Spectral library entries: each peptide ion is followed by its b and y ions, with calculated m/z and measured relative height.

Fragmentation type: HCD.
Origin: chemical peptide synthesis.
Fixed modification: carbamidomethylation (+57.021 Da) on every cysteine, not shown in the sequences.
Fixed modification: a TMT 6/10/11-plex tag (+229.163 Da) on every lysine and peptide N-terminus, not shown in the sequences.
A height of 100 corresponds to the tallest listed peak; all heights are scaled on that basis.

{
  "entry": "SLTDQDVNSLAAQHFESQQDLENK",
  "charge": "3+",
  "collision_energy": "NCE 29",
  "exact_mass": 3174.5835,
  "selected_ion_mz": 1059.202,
  "ions": [[317.202, 20, "b1"], [376.276, 40, "y1"], [490.319, 40, "y2"], [595.814, 20, "y8²⁺"], [619.361, 20, "y3"], [646.361, 60, "b4"], [732.445, 40, "y4"], [802.399, 40, "y11²⁺"], [847.472, 100, "y5"], [855.436, 40, "b14²⁺"], [889.446, 80, "b6"], [928.971, 40, "b15²⁺"], [975.531, 40, "y6"], [988.515, 40, "b7"], [993.492, 20, "b16²⁺"], [994.008, 40, "y15²⁺"], [1037.524, 40, "y16²⁺"], [1102.558, 20, "b8"], [1103.589, 20, "y7"], [1189.590, 40, "b9"], [1190.621, 80, "y8"], [1222.580, 20, "b20²⁺"], [1302.674, 40, "b10"], [1319.664, 60, "y9"], [1373.711, 40, "b11"], [1444.748, 40, "b12"], [1466.732, 60, "y10"], [1572.807, 40, "b13"], [1603.791, 20, "y11"]]
}

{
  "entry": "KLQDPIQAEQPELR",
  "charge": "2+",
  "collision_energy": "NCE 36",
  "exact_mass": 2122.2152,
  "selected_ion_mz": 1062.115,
  "ions": [[175.119, 12, "y1"], [288.203, 13, "y2"], [514.298, 9, "y4"], [587.428, 19, "b1"], [641.400, 5, "b7²⁺"], [642.357, 15, "y5"], [676.919, 3, "b8²⁺"], [700.512, 6, "b2"], [741.440, 5, "b9²⁺"], [771.400, 2, "y6"], [805.469, 6, "b10²⁺"], [828.571, 7, "b3"], [842.437, 5, "y7"], [918.517, 1, "b12²⁺"], [943.598, 75, "b4"], [970.495, 4, "y8"], [975.059, 2, "b13²⁺"], [1083.579, 1, "y9"], [1153.734, 4, "b6"], [1180.632, 100, "y10"], [1281.793, 5, "b7"], [1295.659, 5, "y11"], [1352.830, 1, "b8"], [1423.718, 4, "y12"], [1481.873, 5, "b9"], [1536.802, 5, "y13"], [1609.931, 3, "b10"]]
}

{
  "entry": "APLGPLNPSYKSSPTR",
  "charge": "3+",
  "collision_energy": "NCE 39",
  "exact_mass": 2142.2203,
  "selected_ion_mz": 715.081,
  "ions": [[175.119, 33, "y1"], [301.207, 100, "b1"], [373.219, 10, "y3"], [398.260, 8, "b2"], [452.774, 3, "y6²⁺"], [460.251, 7, "y4"], [511.344, 18, "b3"], [534.306, 2, "y7²⁺"], [547.283, 10, "y5"], [568.366, 80, "b4"], [577.822, 3, "y8²⁺"], [626.348, 48, "y9²⁺"], [683.370, 22, "y10²⁺"], [739.912, 3, "y11²⁺"], [778.502, 12, "b6"], [788.438, 10, "y12²⁺"], [798.979, 3, "b11²⁺"], [816.949, 25, "y13²⁺"], [842.495, 3, "b12²⁺"], [873.491, 5, "y14²⁺"], [886.011, 3, "b13²⁺"], [892.545, 12, "b7"], [904.541, 5, "y6"], [922.017, 40, "y15²⁺"], [985.062, 6, "b15²⁺"], [1067.605, 5, "y7"], [1154.637, 5, "y8"], [1251.689, 24, "y9"], [1365.732, 7, "y10"]]
}

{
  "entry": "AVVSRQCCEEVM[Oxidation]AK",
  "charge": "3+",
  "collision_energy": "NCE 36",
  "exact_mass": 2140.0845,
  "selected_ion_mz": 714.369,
  "ions": [[297.678, 2, "y3²⁺"], [301.207, 41, "b1"], [371.742, 26, "b5²⁺"], [376.276, 46, "y1"], [400.276, 37, "b2"], [435.772, 9, "b6²⁺"], [447.313, 59, "y2"], [499.344, 39, "b3"], [515.787, 9, "b7²⁺"], [586.376, 26, "b4"], [594.348, 22, "y3"], [595.802, 7, "b8²⁺"], [660.324, 48, "b9²⁺"], [724.845, 100, "b10²⁺"], [774.379, 50, "b11²⁺"], [821.881, 4, "y11²⁺"], [822.459, 9, "y5"], [847.897, 11, "b12²⁺"], [871.415, 6, "y12²⁺"], [883.415, 6, "b13²⁺"], [920.949, 7, "y13²⁺"], [951.502, 19, "y6"], [1030.567, 4, "b7"], [1111.532, 4, "y7"], [1319.640, 6, "b9"], [1448.682, 13, "b10"], [1547.751, 9, "b11"], [1765.823, 9, "b13"]]
}

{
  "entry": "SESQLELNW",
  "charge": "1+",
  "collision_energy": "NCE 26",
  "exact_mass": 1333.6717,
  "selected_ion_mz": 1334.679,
  "ions": [[317.202, 4, "b1"], [446.245, 11, "b2"], [533.277, 7, "b3"], [661.335, 26, "b4"], [774.419, 43, "b5"], [903.462, 100, "b6"], [1016.546, 94, "b7"], [1130.589, 91, "b8"]]
}

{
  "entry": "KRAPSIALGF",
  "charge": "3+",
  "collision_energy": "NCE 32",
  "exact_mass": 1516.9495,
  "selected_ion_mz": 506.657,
  "ions": [[166.086, 24, "y1"], [223.108, 21, "y2"], [336.192, 1, "y3"], [372.268, 1, "b2²⁺"], [499.829, 6, "b5²⁺"], [556.371, 22, "b6²⁺"], [591.890, 100, "b7²⁺"], [648.432, 42, "b8²⁺"], [676.943, 38, "b9²⁺"], [1182.772, 2, "b7"]]
}

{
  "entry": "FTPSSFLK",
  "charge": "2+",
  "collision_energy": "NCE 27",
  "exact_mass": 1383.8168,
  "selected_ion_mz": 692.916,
  "ions": [[376.276, 38, "y1"], [377.239, 59, "b1"], [454.276, 3, "y6²⁺"], [478.286, 100, "b2"], [489.360, 16, "y2"], [504.800, 7, "y7²⁺"], [636.428, 10, "y3"], [662.371, 7, "b4"], [723.460, 5, "y4"], [749.403, 8, "b5"], [810.492, 6, "y5"], [896.472, 8, "b6"], [907.545, 85, "y6"], [1008.593, 30, "y7"]]
}

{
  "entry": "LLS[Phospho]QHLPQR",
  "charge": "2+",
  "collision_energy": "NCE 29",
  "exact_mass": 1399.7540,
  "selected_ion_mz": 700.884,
  "ions": [[175.119, 33, "y1"], [343.254, 39, "b1"], [400.230, 100, "y3"], [456.338, 26, "b2"], [513.314, 21, "y4"], [650.373, 19, "y5"], [778.432, 33, "y6"], [888.454, 8, "b5"], [945.430, 5, "y7"], [1001.538, 23, "b6"]]
}